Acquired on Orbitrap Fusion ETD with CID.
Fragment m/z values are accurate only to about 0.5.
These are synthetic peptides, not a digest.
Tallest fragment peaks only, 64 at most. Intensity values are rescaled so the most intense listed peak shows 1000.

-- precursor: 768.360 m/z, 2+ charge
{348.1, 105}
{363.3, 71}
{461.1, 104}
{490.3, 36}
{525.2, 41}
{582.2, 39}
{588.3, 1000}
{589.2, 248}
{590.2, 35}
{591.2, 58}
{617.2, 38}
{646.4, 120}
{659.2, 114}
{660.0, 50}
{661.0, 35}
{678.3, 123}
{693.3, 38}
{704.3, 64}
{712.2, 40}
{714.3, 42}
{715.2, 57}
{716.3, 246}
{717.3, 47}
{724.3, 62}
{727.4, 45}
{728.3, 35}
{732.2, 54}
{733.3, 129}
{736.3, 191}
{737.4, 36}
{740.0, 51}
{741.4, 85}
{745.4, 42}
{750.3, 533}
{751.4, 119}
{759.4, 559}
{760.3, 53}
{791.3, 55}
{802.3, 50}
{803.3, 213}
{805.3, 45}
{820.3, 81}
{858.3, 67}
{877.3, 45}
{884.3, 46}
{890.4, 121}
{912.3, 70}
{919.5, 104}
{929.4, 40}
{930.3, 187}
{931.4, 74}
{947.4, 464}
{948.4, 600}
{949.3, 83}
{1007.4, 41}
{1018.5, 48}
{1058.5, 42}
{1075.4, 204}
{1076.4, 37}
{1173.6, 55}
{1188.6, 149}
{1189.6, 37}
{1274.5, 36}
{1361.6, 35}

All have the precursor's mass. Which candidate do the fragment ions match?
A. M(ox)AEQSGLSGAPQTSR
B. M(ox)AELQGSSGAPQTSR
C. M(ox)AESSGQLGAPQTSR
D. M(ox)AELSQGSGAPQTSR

Selected: B, M(ox)AELQGSSGAPQTSR.

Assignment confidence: secure
Ion assignments:
348.1	b3
363.3	y3
461.1	b4
588.3	y5
589.2	b5
590.2	b5 iso1
646.4	b6
659.2	y6
715.2	b7-H2O
716.3	y7
717.3	y7 iso1
733.3	b7
759.4	precursor-H2O^2
802.3	b8-H2O
803.3	y8
820.3	b8
877.3	b9
890.4	y9
929.4	y10-H2O
930.3	b10-H2O
947.4	y10
948.4	b10
949.3	b10 iso1
1058.5	y11-NH3
1075.4	y11
1076.4	y11 iso1
1173.6	b12
1188.6	y12
1189.6	y12 iso1
1274.5	b13
1361.6	b14